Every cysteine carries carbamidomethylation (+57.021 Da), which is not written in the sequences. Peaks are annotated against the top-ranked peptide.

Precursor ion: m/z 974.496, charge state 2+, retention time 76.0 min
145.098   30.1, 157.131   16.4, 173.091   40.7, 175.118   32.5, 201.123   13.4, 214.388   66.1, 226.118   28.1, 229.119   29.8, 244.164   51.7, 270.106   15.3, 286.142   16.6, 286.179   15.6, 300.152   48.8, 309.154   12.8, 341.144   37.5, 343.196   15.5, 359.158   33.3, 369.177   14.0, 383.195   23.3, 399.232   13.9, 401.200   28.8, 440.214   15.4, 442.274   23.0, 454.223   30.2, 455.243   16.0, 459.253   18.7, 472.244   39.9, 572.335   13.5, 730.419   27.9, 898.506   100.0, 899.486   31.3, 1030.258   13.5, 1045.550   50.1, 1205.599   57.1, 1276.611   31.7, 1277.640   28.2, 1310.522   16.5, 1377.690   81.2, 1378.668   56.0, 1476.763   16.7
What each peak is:
- y2 +PK, 244.16
- y5 +SGA, 459.25
- y6 +L, 572.34
- y8 +GT, 730.42
- y10 +PA, 898.51
- y11 +F, 1045.55
- y12 +C, 1205.60
- y13 +A, 1276.61
- y14 +T, 1377.69
- y15 +V, 1476.76
- b2 +TA, 173.09
- b3 +L, 286.18
- b4 +D, 401.20
- b5 +A, 472.24
- b4-H2O, 383.20
- b5-H2O, 454.22
- a2, 145.10
- internal VT, 201.12
- internal PAG, 226.12
- internal LD, 229.12
- internal ALD, 300.15
- internal AVTA, 343.20
Candidate peptides: {"TALDAVTACFPAGTLSGAPK": 0.99}
Modified residues: only the fixed ones; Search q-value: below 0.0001; Protein match: Anthranilate synthase component 1 (trpE, P9WFX3); Organism: Mycobacterium tuberculosis; Neutral mass: 1946.977 Da

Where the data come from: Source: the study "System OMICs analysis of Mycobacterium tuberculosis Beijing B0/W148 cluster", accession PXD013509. The biological material was derived from Mycobacterium tuberculosis. Sample details: material: cells; medium: Middlebrook 7H9 with OADC; extract: whole-cell lysate, in-gel trypsin digest. Cleavage enzyme: trypsin. Instrument | Q Exactive.